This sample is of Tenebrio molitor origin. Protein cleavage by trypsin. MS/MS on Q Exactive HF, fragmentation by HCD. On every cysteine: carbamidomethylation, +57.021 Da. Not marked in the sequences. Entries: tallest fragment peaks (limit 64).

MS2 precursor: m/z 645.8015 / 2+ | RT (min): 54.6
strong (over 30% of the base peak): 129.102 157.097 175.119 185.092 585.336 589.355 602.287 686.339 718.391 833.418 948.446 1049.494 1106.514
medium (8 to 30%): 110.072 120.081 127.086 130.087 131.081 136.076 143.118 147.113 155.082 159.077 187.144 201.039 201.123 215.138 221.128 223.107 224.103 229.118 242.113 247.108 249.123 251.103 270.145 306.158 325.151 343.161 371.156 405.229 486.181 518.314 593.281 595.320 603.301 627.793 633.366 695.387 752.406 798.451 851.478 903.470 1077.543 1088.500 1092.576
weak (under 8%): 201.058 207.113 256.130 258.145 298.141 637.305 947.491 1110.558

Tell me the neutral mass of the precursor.
That works out to 1289.588 Da: (m/z − 1.00728) × 2.

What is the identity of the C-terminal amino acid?
The residue is arginine (R).

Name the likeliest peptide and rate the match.
SPGTDDEALVMR, 99%

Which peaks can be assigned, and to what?
* 127.086 = int. PG-CO
* 131.081 = int. GT-CO
* 155.082 = int. PG
* 157.097 = a2
* 159.077 = int. GT
* 175.119 = y1
* 185.092 = b2
* 224.103 = b3-H2O
* 242.113 = b3
* 256.130 = int. PGT
* 306.158 = y2
* 325.151 = b4-H2O
* 343.161 = b4
* 371.156 = int. PGTD
* 405.229 = y3
* 486.181 = int. PGTDD
* 518.314 = y4
* 593.281 = y11-H2O++
* 602.287 = y11++
* 718.391 = y6
* 833.418 = y7
* 948.446 = y8
* 1049.494 = y9
* 1088.500 = y10-H2O
* 1106.514 = y10

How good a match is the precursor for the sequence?
Error -2.9 ppm vs. calculated m/z 645.8034.

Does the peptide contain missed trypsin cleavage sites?
Missed sites: 0.